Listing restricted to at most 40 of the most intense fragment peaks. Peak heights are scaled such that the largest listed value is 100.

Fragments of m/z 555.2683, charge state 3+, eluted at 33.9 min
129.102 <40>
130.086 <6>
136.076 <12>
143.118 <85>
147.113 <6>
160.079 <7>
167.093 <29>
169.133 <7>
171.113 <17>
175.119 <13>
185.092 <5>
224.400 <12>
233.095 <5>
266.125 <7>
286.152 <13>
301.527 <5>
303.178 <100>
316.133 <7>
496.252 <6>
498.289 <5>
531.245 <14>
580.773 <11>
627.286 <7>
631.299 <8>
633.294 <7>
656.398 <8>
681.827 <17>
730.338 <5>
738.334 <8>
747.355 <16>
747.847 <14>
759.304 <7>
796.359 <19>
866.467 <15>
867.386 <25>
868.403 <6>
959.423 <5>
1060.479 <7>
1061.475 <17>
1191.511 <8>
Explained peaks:
ion	m/z
y1 +R	175.119
y2 +Q	303.178
y5 +TND	633.294
y6 +Y	796.359
y7 +A	867.386
y8 +H[Carbamidomethyl]	1061.475
y8++	531.245
y9++ +V	580.773
y10++ +T	631.299
y11++ +T	681.827
y12++ +M	747.355
b2 +GL	171.113
y2-NH3	286.152
y12-H2O++	738.334
a2	143.118
int MT	233.095
int H[Carbamidomethyl]A	266.125
int TTVH[Carbamidomethyl]	496.252
Imm-Y	136.076
Peptide: GLMTTVH[Carbamidomethyl]AYTNDQR
Assignment confidence: 0.90
Mods: carbamidomethylation on H7
Elemental formula: C69H110N22O24S
Calculated mass: 1662.7784 Da
Precursor mass error: +2.8 ppm
Intensity explained: 66%
Bond coverage: 10 of 13
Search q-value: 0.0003
Species: Streptomyces peucetius
Precursor neutral mass: 1662.783 Da
Stretches of unproven order: G1-L2, T10-D12

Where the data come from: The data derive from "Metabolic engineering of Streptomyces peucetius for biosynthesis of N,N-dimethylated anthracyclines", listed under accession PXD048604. The sample analysed here came from Streptomyces peucetius subsp. caesius. Enzyme used for proteolysis: trypsin. Acquired on Q Exactive HF with HCD.